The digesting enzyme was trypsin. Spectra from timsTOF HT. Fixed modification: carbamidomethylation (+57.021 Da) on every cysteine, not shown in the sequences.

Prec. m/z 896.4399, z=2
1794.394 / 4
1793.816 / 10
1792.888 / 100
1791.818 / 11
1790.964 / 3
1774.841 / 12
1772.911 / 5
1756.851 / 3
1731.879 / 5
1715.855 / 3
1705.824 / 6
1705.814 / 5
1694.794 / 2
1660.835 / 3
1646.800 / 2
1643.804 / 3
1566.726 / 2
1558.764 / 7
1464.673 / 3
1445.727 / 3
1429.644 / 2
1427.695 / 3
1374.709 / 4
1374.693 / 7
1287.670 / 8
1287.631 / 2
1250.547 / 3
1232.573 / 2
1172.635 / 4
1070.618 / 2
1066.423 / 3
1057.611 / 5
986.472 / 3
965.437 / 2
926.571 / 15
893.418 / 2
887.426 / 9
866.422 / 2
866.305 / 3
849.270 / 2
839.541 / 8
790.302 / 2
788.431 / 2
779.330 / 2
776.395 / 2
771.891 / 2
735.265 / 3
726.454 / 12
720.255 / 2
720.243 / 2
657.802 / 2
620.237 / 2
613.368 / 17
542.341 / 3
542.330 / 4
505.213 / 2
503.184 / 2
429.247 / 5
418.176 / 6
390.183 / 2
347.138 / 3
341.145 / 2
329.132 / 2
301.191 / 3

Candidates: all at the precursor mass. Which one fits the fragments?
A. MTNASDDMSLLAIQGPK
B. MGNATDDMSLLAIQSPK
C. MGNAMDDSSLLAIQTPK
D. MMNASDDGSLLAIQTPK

A
Count the b and y ions that match: 21 for A, 1 for B, 4 for C and 1 for D.

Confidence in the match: 0.99
Fragment matches: 301.191 = y3, 329.132 = b3-H2O, 347.138 = b3, 390.183 = a4, 418.176 = b4, 429.247 = y4, 505.213 = b5, 542.330 = y5, 613.368 = y6, 620.237 = b6, 726.454 = y7, 735.265 = b7, 771.891 = y15-NH3^2+, 839.541 = y8, 849.270 = b8-NH3, 866.305 = b8, 887.426 = precursor-H2O^2+, 926.571 = y9, 1057.611 = y10, 1066.423 = b10, 1172.635 = y11, 1250.547 = b12, 1287.670 = y12, 1374.693 = y13, 1445.727 = y14, 1643.804 = y16-NH3, 1660.835 = y16